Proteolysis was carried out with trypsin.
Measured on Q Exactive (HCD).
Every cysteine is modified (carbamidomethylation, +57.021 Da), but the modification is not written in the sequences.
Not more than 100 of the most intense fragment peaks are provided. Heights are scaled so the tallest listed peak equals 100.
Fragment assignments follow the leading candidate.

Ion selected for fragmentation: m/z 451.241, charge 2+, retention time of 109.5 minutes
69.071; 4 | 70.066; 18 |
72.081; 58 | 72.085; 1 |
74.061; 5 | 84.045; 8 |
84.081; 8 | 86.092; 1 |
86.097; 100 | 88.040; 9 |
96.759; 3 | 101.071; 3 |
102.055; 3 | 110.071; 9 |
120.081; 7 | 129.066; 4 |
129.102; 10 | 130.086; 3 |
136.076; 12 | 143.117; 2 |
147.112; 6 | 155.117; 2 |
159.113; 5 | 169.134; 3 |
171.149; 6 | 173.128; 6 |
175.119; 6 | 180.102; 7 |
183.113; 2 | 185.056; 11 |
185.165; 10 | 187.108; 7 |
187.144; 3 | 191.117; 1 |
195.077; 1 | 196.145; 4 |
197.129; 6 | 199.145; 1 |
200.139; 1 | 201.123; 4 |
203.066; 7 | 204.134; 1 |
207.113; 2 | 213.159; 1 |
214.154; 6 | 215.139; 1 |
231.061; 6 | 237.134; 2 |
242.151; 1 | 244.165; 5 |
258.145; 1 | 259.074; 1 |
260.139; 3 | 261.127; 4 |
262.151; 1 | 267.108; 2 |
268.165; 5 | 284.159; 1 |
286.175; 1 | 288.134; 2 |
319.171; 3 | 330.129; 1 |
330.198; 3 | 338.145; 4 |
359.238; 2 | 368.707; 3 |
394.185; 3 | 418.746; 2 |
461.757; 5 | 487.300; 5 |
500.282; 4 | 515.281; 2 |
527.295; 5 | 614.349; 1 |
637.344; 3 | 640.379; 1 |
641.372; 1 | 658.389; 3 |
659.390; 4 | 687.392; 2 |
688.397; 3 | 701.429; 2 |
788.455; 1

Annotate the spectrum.
y1 (147.112); y2 (204.134); y5 (515.281); y5 2+ (258.145); y6 (614.349); b2 (288.134); y1-H2O (129.102); y1-NH3 (130.086); y2-NH3 (187.108); a1 (74.061); a2 (260.139); Imm-P (70.066); Imm-V (72.081); Imm-K-NH3 (84.081); Imm-D (88.040)

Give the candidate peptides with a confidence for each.
TWVPVDGK
Confidence: good
Probable co-eluting peptide: ISTLQLAR (2+), giving y1 (175.119); b2 (201.123); y3 (359.238); y4 (487.300); y6 (701.429); y7 (788.455)